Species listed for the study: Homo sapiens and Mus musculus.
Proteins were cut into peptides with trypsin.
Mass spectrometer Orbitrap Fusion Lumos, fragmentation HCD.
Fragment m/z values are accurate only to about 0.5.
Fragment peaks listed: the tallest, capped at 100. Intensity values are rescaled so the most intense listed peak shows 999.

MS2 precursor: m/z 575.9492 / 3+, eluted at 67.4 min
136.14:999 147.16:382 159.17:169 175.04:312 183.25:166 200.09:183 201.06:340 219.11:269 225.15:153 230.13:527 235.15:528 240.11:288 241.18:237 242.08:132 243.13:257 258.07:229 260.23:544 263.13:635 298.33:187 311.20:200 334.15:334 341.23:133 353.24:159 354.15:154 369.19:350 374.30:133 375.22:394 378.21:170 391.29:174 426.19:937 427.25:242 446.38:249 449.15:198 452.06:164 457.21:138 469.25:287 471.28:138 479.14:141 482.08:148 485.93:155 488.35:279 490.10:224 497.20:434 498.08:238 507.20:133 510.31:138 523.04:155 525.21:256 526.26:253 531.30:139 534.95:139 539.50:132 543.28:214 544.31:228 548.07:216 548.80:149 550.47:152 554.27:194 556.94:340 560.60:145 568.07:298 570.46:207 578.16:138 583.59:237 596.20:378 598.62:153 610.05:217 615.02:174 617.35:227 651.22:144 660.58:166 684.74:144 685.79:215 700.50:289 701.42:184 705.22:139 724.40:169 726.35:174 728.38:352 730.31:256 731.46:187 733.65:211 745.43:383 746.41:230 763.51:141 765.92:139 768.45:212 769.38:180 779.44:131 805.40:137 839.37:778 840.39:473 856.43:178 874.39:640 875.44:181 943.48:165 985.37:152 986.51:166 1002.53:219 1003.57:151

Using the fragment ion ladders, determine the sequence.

The precursor m/z of 575.9492 at charge 3+ translates to a neutral mass of 1724.826 Da.

Series: y; read from: C-terminus; start: water plus a proton (19.018):
y1 147.16: +128.14 = K/Q
y2 260.23: +113.07 = L/I
y3 375.22: +114.99 = D
y4 488.35: +113.13 = L/I
y5 617.35: +129.00 = E
y6 745.43: +128.08 = K/Q
y7 874.39: +128.96 = E
y8 1002.53: +128.14 = K/Q
Gap from the last y ion to MH+: 723.30 = a gap of unknown composition

b series from the N-terminal end, starting value H+ (1.007):
b2 263.13: +262.12 = possibly D + F, or D + M(+15.99), or M + M, or V + Y (order not shown)
b3 426.19: +163.06 = Y
b4 525.21: +99.02 = V
b5 596.20: +70.99 = A
b6 724.40: +128.20 = K/Q

Together the steps give [262.12 Da]YVA(K/Q)(K/Q)E(K/Q)ELDL(K/Q), with each open stretch written as its mass. Read L as L or I.

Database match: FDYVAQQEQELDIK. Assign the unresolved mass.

FD accounts for the 262.12 gap (calc. 262.095).
Peptide mass: 1724.826 Da (calculated).

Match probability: 0.99
Fragment assignments:
ion	m/z
y1	147.16
y2	260.23
y3	375.22
y4	488.35
y5	617.35
y6	745.43
y7	874.39
y8	1002.53
b2	263.13
b3	426.19
b4	525.21
b5	596.20
b6	724.40
y4-NH3	471.28
b4-H2O	507.20
a2	235.15
imm(Y)	136.14
b3 iso1	427.25
y6 iso1	746.41
y7 iso1	875.44
y8 iso1	1003.57